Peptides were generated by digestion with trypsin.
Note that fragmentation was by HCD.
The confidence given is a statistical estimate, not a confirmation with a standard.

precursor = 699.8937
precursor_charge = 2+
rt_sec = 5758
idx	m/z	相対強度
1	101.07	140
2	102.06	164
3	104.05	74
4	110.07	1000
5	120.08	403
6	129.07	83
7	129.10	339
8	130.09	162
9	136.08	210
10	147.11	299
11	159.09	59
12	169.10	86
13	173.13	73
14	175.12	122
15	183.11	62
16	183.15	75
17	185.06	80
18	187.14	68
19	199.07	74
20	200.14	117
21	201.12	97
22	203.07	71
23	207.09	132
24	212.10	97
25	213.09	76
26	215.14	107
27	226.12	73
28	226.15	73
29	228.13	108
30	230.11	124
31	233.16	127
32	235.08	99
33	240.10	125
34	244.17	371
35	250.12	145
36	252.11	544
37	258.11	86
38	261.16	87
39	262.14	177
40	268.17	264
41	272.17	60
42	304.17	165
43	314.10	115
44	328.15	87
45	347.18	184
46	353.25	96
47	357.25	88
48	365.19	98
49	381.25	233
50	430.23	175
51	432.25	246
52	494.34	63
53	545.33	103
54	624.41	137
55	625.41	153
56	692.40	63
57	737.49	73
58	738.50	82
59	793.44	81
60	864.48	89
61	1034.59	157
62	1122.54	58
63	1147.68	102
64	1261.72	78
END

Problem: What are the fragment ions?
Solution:
mz,ion
147.11,y1
262.14,y2
432.25,y4
545.33,y5
692.40,y6
793.44,y7
864.48,y8
1034.59,y10
1147.68,y11
1261.72,y12
252.11,b2
365.19,b3
129.10,y1-H2O
130.09,y1-NH3
235.08,b2-NH3
347.18,b3-H2O
200.14,int NI-CO
228.13,int NI
233.16,int FI-CO
261.16,int FI
110.07,immonium H
120.08,immonium F

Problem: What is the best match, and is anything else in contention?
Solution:
1. HNIGIATFIGLDK [0.99]

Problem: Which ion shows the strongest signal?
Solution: m/z 110.07 = immonium H; the immonium ion of histidine.